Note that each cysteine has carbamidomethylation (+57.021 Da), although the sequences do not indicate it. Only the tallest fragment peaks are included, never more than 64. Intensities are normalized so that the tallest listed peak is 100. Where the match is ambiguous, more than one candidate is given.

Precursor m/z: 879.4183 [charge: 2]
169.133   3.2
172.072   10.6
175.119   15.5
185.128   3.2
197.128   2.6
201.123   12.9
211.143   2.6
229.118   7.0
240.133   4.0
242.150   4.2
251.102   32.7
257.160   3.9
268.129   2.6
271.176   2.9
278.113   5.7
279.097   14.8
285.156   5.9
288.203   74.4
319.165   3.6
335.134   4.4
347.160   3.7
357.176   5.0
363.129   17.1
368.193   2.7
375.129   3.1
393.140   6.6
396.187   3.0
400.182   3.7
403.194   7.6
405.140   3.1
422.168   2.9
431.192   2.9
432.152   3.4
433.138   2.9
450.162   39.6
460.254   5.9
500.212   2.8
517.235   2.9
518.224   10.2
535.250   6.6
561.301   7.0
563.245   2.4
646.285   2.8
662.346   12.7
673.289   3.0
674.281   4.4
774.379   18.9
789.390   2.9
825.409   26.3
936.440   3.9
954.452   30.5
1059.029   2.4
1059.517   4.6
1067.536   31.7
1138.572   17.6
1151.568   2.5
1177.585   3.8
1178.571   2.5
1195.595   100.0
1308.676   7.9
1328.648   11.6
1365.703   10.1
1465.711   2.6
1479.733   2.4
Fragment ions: {"int. NG": 172.072, "y1": 175.119, "int. AL": 185.128, "int. IGA": 242.150, "a2": 251.102, "y2-NH3": 271.176, "int. YN": 278.113, "b2": 279.097, "int. NGI": 285.156, "y2": 288.203, "int. YNG": 335.134, "b3-H2O": 375.129, "b3": 393.140, "a4": 422.168, "b4-H2O": 432.152, "b4-NH3": 433.138, "b4": 450.162, "y4": 460.254, "a5": 535.250, "y5": 561.301, "b5": 563.245, "y6": 662.346, "b7-H2O": 673.289, "b7-NH3": 674.281, "y7": 825.409, "y8-H2O": 936.440, "y8": 954.452, "y9": 1067.536, "y10": 1138.572, "y11-H2O": 1177.585, "y11-NH3": 1178.571, "y11": 1195.595, "y12": 1308.676, "y13": 1365.703, "y14": 1479.733}
Best match: DYNGIGALEYTTGDIR
Assignment confidence: firm
Modifications: none
Formula: C76H116N20O28
Calculated monoisotopic mass: 1756.8268 Da
Error: -2.7 ppm
Matched intensity: 77%
Backbone bonds with an ion: 13 of 15
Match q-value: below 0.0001
From protein: Uncharacterized protein (SPO1272, Q5LTY8)
Location: 225-240
Neutral mass: 1756.822 Da
Apparently also in the isolation window: DLQCPDGPATLHPLGTADPEEMIR [z=3] - b2 229.118, b3 357.176, y6 774.379, y12 1328.648, y13 1465.711

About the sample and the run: Species in the dataset: Alteromonas macleodii and Ruegeria pomeroyi DSS-3. The sample: strain: DSS-3; material: cells; medium: acetate. The enzyme used for digestion was trypsin. MS instrument: Orbitrap Fusion.